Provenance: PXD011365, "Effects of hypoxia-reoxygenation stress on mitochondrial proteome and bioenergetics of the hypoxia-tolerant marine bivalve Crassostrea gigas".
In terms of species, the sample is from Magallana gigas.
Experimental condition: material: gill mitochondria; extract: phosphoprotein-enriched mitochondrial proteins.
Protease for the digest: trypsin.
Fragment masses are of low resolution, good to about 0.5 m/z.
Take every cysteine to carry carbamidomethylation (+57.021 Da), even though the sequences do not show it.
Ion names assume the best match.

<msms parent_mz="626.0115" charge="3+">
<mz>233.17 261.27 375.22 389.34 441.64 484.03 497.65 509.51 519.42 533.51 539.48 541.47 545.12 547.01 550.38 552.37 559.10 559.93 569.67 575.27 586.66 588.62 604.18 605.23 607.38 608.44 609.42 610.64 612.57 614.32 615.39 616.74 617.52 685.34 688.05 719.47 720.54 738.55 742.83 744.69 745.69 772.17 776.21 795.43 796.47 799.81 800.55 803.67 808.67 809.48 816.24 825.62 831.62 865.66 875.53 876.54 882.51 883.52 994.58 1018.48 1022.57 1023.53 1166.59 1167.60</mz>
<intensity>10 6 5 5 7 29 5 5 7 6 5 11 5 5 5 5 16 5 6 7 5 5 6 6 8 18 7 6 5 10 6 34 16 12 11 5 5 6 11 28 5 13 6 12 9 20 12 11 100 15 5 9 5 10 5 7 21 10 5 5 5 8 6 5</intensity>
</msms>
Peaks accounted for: 575.27 is y5 | 738.55 is y6 +Y | 795.43 is y7 +G | 882.51 is y8 +S | 688.05 is y12++ | 744.69 is y13++ +I | 808.67 is y14++ +Q | 261.27 is b2 +FI | 389.34 is b3 +Q | 994.58 is b8 | 541.47 is b9++ +S | 865.66 is b15++ | 233.17 is a2 | 883.52 is y8 iso1
Proposed peptide: FIQIIHEISGYESLVK
Certainty: 99%
Alternative assignments: nothing close
Calculated mass: 1875.0142 Da
Precursor error: -0.8 ppm
Matched intensity: 36%
Bond coverage: 8 of 15
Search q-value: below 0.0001
Protein: VWFA domain-containing protein (A0A8W8N857)
Position in protein: 83-98
Order taken from the database: F1-I2, I5-I8, E12-V15